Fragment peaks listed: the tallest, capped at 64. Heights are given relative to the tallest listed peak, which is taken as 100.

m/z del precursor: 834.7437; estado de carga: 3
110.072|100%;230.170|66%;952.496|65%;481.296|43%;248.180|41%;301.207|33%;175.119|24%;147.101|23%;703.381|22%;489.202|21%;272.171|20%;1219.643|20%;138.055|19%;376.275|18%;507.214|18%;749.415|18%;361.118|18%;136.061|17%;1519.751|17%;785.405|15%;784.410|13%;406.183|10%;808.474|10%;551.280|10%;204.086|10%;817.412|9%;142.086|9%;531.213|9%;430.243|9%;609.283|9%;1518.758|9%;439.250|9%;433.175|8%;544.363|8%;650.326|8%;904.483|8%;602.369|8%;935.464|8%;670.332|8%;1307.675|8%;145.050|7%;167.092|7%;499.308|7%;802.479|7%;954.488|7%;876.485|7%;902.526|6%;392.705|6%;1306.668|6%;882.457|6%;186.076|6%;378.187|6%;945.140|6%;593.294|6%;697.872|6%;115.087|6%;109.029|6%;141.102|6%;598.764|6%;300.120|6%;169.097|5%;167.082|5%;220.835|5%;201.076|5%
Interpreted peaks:
m/z 175.119: y(1)+ +R
m/z 784.410: y(7)+
m/z 392.705: y(7)++
m/z 952.496: y(9)+ +PA
m/z 1219.643: y(12)+ +PGL
m/z 1306.668: y(13)+ +S
m/z 1518.758: y(15)+ +PD
m/z 301.207: b(1)+ +[TMT6plex]-A
m/z 598.764: b(10)++
m/z 670.332: y(6)-NH3+
m/z 935.464: y(9)-NH3+
m/z 481.296: b(3)-H3PO4+
m/z 749.415: b(7)-H3PO4+
m/z 593.294: b(11)-H3PO4++
m/z 551.280: a(3)+
m/z 300.120: internal-PDS
m/z 406.183: internal-PGGGH
m/z 110.072: imm(H)
m/z 230.170: cleaved tag
m/z 1307.675: y(13)+ isotope
Sequences that fit:
  [TMT6plex]-APT[Phospho]PGGGHPDSPGLPAPAGQQQR, 90%
Molecular formula: C101[13C]4H166N32[15N]O36P; Calculated mass: 2501.2015 Da; Share of listed intensity explained: 49%; Cleavages seen: 7 of 22; Observed mass: 2501.209 Da; Stretches of unproven order: P2-H8, P9-D10, P12-L14, P15-A16, P17-Q22

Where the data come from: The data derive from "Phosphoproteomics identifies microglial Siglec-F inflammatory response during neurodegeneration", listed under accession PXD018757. Organism of origin: Mus musculus. Conditions of this sample: method: TMT labelled, phosphopeptide enrichment, LC-MS/MS. Proteolysis was carried out with trypsin. The data were collected using HCD fragmentation.